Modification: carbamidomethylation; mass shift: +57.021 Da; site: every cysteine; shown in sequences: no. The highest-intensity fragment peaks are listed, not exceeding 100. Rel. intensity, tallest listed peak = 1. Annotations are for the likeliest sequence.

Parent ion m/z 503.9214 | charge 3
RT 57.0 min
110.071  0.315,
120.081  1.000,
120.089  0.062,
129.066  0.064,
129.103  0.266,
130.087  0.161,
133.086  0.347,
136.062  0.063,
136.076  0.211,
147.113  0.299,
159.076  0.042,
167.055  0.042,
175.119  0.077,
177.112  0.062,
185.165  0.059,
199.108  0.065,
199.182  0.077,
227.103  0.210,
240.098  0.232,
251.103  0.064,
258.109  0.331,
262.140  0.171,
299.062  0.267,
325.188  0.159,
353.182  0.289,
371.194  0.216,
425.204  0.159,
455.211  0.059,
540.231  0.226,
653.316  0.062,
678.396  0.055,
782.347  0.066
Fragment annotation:
120.081	imm. F
129.103	y1-H2O
130.087	y1-NH3
136.076	imm. Y
147.113	y1
199.108	int(PE-CO)
227.103	int(PE)
240.098	b2-H2O
258.109	b2
262.140	y2
353.182	b3-H2O
371.194	b3
425.204	y3
455.211	int(PEID)
540.231	y4
653.316	y5
Possible identities:
- EQIIFPEIDYDK [99%]
Theoretical neutral mass: 1508.7399 Da | Intensity explained: 68% | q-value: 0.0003 | Measured neutral mass: 1508.742 Da

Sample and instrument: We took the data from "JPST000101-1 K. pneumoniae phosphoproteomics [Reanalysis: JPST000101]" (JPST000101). The sample derives from Klebsiella pneumoniae. Sample conditions: extract: phosphopeptide enrichment. Digestion enzyme: trypsin. What were the spectra measured on? TripleTOF 5600.